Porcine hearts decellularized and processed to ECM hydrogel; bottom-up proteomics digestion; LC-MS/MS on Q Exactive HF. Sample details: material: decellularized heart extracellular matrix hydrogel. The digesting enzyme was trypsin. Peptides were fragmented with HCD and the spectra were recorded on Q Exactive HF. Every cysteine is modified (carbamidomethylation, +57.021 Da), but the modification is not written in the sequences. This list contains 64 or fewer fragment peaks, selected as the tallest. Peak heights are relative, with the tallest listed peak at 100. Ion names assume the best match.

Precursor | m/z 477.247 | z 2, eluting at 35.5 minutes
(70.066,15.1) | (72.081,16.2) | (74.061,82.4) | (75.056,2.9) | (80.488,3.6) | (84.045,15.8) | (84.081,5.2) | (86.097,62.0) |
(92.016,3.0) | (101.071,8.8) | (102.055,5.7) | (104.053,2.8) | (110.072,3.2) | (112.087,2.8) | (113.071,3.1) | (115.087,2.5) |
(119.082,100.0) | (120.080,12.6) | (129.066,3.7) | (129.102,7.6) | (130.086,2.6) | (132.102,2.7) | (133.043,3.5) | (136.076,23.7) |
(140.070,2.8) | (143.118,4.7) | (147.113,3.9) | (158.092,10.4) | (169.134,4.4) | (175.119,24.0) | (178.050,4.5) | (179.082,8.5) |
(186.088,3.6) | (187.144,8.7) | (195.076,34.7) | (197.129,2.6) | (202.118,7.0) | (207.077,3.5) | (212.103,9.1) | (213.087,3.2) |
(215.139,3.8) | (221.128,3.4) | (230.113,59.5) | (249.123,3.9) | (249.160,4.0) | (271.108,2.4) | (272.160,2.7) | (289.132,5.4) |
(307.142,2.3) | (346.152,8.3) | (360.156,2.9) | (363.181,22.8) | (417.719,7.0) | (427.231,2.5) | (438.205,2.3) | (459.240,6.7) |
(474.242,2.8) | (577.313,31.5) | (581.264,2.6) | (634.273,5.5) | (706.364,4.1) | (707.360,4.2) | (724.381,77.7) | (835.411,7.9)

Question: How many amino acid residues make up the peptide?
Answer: 8 residues.

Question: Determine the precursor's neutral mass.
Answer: Computed: 952.479 Da. Method: (m/z − 1.00728) × 2.

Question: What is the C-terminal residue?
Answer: R (arginine).

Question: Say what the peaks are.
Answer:
y1 +R: 175.119
y3 +GM: 363.181
y5 +TL: 577.313
y6 +F: 724.381
b2 +TQ: 230.113
y1-NH3: 158.092
y2-NH3: 289.132
y3-NH3: 346.152
y4-NH3: 459.240
y6-H2O: 706.364
y6-NH3: 707.360
y7-NH3: 835.411
y7-H2O²⁺: 417.719
b2-H2O: 212.103
b2-NH3: 213.087
b3-NH3: 360.156
a1: 74.061
a2: 202.118
int. TL-CO: 187.144
int. TL-H2O: 197.129
int. TL: 215.139
int. FT-CO: 221.128
int. FT: 249.123
int. TLG: 272.160
imm Q-NH3: 84.045
imm L/I: 86.097
imm Q: 101.071
imm M: 104.053
imm R-NH3: 112.087
imm F: 120.080

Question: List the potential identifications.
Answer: TQFTLGMR
Reliability: 99%
Close rivals: -

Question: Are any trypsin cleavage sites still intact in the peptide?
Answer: None present.